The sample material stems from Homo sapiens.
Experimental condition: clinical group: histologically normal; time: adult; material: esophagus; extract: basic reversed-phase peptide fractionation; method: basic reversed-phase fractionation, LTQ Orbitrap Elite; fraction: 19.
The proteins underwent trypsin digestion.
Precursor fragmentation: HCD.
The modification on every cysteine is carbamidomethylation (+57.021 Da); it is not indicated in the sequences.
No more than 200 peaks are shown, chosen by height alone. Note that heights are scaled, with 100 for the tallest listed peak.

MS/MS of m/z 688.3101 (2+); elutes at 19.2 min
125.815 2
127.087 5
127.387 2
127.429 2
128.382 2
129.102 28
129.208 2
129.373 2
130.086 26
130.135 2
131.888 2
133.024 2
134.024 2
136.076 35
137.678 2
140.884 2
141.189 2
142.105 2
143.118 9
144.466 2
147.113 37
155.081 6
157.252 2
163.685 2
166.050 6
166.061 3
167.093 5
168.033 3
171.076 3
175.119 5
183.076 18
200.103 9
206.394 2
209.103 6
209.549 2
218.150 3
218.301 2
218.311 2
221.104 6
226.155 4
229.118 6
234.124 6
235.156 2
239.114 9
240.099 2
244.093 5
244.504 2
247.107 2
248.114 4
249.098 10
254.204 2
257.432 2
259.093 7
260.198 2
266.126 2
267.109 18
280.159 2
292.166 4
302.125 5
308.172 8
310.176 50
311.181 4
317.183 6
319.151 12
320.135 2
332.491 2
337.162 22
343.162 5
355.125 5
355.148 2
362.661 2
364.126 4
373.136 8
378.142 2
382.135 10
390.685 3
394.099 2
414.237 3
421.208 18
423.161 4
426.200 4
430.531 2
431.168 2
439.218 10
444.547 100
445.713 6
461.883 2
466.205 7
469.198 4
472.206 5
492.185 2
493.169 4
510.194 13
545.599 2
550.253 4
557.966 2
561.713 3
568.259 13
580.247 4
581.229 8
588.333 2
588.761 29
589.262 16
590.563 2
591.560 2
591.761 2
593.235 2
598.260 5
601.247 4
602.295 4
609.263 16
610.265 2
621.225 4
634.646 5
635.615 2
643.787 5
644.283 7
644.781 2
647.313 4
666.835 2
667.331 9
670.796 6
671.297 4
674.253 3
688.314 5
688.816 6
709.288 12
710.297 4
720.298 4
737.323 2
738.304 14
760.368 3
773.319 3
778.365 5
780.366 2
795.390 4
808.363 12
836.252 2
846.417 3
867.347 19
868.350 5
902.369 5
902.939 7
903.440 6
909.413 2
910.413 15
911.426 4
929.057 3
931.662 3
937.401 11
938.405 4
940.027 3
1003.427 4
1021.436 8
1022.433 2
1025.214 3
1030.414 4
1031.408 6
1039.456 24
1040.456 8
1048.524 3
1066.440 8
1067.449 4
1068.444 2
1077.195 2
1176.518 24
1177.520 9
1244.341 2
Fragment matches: 147.11 is y1; 310.18 is y2; 439.22 is y3; 568.26 is y4; 667.33 is y5; 795.39 is y6; 910.41 is y7; 1039.46 is y8; 1176.52 is y9; 588.76 is y9(2+); 200.10 is b2; 337.16 is b3; 466.21 is b4; 581.23 is b5; 709.29 is b6; 355.15 is b6(2+); 808.36 is b7; 937.40 is b8; 1066.44 is b9; 129.10 is y1-H2O; 130.09 is y1-NH3; 292.17 is y2-H2O; 421.21 is y3-H2O; 550.25 is y4-H2O; 778.37 is y6-NH3; 580.25 is y9-NH3(2+); 643.79 is y10-H2O(2+); 644.28 is y10-NH3(2+); 183.08 is b2-NH3; 319.15 is b3-H2O; 320.14 is b3-NH3; 780.37 is a7; 688.31 is precursor(2+); 229.12 is internal VE; 239.11 is internal HE-CO; 244.09 is internal DQ; 249.10 is internal HE-H2O; 259.09 is internal EQ[+0.9840]; 266.13 is internal QH; 267.11 is internal HE; 343.16 is internal DQV; 355.13 is internal EDQ-H2O; 364.13 is internal HED-H2O; 373.14 is internal EDQ; 382.14 is internal HED; 472.21 is internal EDQV; 510.19 is internal QHED; 136.08 is Imm-Y; 311.18 is y2 iso1; 589.26 is y9(2+) iso1; 644.78 is y10-NH3(2+) iso1; 688.82 is precursor(2+) iso1; 710.30 is b6 iso1; 938.41 is b8 iso1; 1040.46 is y8 iso1; 1067.45 is b9 iso1; 1068.44 is b9 iso2; 1177.52 is y9 iso1
Rank 1: AQHEDQVEQ[+0.9840]YK (high, 99%)
Modified residues: deamidation on Q9; Error: +0.3 ppm; Bonds covered: 9 of 10; Protein: Prelamin-A/C (LMNA, P02545); Species: Homo sapiens; Order not fixed by the main ion series: A1-Q2